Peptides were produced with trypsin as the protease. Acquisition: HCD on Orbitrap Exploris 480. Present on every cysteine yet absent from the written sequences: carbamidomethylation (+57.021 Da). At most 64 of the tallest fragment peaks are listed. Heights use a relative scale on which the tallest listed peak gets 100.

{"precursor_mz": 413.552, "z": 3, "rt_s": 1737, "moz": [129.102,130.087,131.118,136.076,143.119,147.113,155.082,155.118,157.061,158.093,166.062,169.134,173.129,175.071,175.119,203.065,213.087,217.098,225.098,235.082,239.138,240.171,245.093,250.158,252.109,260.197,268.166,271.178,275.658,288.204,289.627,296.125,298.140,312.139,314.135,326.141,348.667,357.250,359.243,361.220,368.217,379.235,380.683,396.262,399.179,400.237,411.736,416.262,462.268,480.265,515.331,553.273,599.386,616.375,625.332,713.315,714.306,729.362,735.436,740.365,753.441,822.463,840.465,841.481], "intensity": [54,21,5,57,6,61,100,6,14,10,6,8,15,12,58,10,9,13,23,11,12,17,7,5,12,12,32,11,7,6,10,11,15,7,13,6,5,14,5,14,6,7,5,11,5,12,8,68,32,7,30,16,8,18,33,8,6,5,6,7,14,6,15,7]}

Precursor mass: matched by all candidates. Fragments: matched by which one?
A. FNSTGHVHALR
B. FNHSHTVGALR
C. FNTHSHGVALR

Answer: B

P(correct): 0.99
Peak annotations:
* 158.09 = y1-NH3
* 175.12 = y1
* 245.09 = b2-NH3
* 271.18 = y2-NH3
* 288.20 = y2
* 312.14 = b5²⁺
* 359.24 = y3
* 368.22 = y7-H2O²⁺
* 399.18 = b3
* 411.74 = y8-H2O²⁺
* 416.26 = y4
* 480.27 = y9-H2O²⁺
* 515.33 = y5
* 616.38 = y6
* 735.44 = y7-H2O
* 753.44 = y7
* 822.46 = y8-H2O
* 840.47 = y8